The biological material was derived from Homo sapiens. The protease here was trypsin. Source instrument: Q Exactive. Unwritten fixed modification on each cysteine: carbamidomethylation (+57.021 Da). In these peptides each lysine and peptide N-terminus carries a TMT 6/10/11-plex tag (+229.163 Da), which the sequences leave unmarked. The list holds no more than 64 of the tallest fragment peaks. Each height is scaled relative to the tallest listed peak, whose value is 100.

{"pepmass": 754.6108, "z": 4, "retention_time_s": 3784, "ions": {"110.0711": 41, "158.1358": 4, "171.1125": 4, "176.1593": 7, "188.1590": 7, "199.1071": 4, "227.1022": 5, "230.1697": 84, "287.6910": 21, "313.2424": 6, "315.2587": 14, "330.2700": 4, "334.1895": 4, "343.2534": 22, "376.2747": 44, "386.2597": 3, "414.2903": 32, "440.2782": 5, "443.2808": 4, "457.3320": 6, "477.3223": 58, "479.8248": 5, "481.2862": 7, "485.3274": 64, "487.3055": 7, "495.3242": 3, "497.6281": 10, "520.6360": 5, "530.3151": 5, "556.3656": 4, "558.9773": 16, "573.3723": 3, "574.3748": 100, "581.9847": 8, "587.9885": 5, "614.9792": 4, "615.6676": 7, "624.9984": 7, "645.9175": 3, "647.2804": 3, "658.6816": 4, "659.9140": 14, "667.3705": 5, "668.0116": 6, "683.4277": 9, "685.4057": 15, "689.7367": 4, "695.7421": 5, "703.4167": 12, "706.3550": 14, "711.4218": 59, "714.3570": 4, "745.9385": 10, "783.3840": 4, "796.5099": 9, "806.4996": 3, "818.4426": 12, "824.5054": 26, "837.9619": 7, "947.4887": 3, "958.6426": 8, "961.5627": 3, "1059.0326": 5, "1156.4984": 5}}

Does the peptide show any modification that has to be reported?
Yes. The peptide carries the following: phosphorylation on S11 and phosphorylation on S13.

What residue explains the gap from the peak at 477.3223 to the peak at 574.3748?
gap=97.0525; residue=proline (P); residue mass=97.0528

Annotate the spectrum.
376.2747 y(1) +K; 477.3223 y(2) +T; 574.3748 y(3) +P; 287.6910 y(3)^2; 703.4167 y(4) +E; 818.4426 y(5) +D; 947.4887 y(6) +E; 343.2534 b(1) +I; 414.2903 b(2) +A; 485.3274 b(3) +A; 711.4218 b(5) +PE; 824.5054 b(6) +L; 961.5627 b(7) +H; 481.2862 b(7)^2; 659.9140 b(8)^2 +K; 440.2782 b(8)^3; 745.9385 b(10)^2 +GD; 497.6281 b(10)^3; 556.3656 y(3)-H2O; 685.4057 y(4)-H2O; 806.4996 b(6)-H2O; 837.9619 b(12)-H3PO4^2; 315.2587 a(1); 457.3320 a(3); 683.4277 a(5); 796.5099 a(6); 171.1125 int PT-CO; 199.1071 int PT; 227.1022 int PE; 495.3242 int HK; 530.3151 int KGD; 667.3705 int HKGD; 110.0711 H immonium; 230.1697 whole tag

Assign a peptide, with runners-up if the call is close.
IAAPELHKGDS(+79.97)DS(+79.97)EEDEPTK
Confidence: firm, 99%